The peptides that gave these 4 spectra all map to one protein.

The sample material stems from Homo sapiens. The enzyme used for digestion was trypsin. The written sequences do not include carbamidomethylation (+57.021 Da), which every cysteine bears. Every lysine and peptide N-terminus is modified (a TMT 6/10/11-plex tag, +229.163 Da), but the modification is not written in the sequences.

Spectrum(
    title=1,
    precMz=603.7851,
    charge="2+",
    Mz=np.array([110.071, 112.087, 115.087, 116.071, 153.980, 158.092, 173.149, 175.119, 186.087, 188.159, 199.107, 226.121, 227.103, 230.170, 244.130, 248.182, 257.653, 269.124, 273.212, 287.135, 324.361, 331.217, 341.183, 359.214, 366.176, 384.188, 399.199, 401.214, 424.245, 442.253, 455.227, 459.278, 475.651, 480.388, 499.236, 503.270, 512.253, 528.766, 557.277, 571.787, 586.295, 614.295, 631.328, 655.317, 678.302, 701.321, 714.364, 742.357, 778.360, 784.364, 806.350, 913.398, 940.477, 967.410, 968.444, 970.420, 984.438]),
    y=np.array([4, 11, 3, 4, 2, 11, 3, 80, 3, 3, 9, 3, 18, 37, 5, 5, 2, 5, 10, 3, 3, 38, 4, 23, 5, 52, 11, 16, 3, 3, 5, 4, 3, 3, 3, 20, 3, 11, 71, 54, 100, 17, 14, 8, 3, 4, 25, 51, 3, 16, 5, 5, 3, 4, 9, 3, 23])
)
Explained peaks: 175.119 (y(1) +R), 401.214 (y(3) +PE), 586.295 (y(5) +GQ), 701.321 (y(6) +D), 359.214 (b(1) +E), 678.302 (b(4) +M[Oxidation]DG), 806.350 (b(5) +Q), 158.092 (y(1)-NH3), 287.135 (y(2)-NH3), 384.188 (y(3)-NH3), 442.253 (b(2)-CH4SO), 557.277 (b(3)-CH4SO), 614.295 (b(4)-CH4SO), 742.357 (b(5)-CH4SO), 331.217 (a(1)), 778.360 (a(5)), 571.787 (parent-CH4SO 2+), 112.087 (immonium R-NH3), 230.170 (whole tag)
Leading candidate: EM[Oxidation]DGQPER
Assignment confidence: 0.99

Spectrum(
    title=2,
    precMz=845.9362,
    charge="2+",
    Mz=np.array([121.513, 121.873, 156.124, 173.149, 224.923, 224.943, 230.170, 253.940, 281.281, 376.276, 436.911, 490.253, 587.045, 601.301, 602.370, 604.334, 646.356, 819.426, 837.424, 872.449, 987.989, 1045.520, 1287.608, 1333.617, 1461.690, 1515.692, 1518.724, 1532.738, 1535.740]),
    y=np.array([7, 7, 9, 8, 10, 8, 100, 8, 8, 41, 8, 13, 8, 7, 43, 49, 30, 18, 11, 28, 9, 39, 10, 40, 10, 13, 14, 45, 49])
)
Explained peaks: 376.276 (y(1) +K), 602.370 (y(3) +PE), 819.426 (y(5) +GC), 1045.520 (y(7) +PE), 490.253 (b(2) +ME), 646.356 (b(3) +R), 872.449 (b(5) +PE), 837.424 (parent-NH3 2+), 230.170 (whole tag)
Leading candidate: MERPEGCPEK
Assignment confidence: 0.99

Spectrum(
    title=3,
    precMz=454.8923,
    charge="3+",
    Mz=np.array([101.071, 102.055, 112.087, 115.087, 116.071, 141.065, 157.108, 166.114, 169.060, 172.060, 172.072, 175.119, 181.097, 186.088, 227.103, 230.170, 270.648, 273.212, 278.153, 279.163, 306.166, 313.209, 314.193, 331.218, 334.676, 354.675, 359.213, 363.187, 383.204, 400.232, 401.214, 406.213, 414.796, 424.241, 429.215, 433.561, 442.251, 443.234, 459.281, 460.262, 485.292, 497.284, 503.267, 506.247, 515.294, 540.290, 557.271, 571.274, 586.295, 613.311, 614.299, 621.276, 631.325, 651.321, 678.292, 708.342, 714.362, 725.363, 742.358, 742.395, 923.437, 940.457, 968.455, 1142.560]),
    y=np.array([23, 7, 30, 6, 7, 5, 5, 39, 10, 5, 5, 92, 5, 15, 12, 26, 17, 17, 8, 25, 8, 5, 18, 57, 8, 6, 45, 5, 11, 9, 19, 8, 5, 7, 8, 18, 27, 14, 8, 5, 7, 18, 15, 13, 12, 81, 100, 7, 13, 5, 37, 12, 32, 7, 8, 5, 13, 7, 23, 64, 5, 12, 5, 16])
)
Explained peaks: 175.119 (y(1) +R), 331.218 (y(2) +R), 166.114 (y(2) 2+), 460.262 (y(3) +E), 279.163 (y(4) 2+ +P), 742.395 (y(6) +GQ), 429.215 (y(7) 2+ +D), 359.213 (b(1) +E), 506.247 (b(2) +M[Oxidation]), 621.276 (b(3) +D), 678.292 (b(4) +G), 157.108 (y(1)-H2O), 313.209 (y(2)-H2O), 314.193 (y(2)-NH3), 442.251 (y(3)-H2O), 443.234 (y(3)-NH3), 540.290 (y(4)-NH3), 270.648 (y(4)-NH3 2+), 334.676 (y(5)-NH3 2+), 725.363 (y(6)-NH3), 363.187 (y(6)-NH3 2+), 940.457 (y(8)-CH4SO), 614.299 (b(4)-CH4SO), 742.358 (b(5)-CH4SO), 968.455 (b(7)-CH4SO), 433.561 (parent-CH4SO 3+), 186.088 (GQ internal), 227.103 (PE internal), 383.204 (PER internal), 101.071 (immonium Q), 102.055 (immonium E), 112.087 (immonium R-NH3), 230.170 (whole tag)
Leading candidate: EM[Oxidation]DGQPERR
Assignment confidence: 0.99

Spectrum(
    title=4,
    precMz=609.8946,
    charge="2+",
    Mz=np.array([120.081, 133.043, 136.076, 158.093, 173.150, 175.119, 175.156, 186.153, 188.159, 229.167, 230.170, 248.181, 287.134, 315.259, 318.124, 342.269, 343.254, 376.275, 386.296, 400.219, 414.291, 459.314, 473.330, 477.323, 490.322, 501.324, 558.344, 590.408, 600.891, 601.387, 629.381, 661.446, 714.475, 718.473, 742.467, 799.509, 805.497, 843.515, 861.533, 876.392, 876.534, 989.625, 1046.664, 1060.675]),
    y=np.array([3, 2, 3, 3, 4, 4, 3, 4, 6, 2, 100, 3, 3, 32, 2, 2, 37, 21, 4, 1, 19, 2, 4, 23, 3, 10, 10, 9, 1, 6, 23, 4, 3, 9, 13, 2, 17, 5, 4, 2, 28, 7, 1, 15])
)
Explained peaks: 376.275 (y(1) +K), 477.323 (y(2) +T), 590.408 (y(3) +I), 661.446 (y(4) +A), 718.473 (y(5) +G), 805.497 (y(6) +S), 876.534 (y(7) +A), 343.254 (b(1) +I), 414.291 (b(2) +A), 501.324 (b(3) +S), 558.344 (b(4) +G), 629.381 (b(5) +A), 742.467 (b(6) +I), 843.515 (b(7) +T), 459.314 (y(2)-H2O), 315.259 (a(1)), 386.296 (a(2)), 473.330 (a(3)), 714.475 (a(6)), 600.891 (parent-H2O 2+), 601.387 (parent-NH3 2+), 287.134 (ASGA internal), 230.170 (whole tag)
Leading candidate: IASGAITK
Assignment confidence: 0.99

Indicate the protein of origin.
Tyrosine-protein kinase ABL1 (ABL1, P00519).

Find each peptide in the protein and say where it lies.
MERPEGCPEK (458-467), EMDGQPER (623-630), EMDGQPERR (623-631), IASGAITK (1022-1029).

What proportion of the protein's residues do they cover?
Residue count: 27 covered of 1130 total (2%).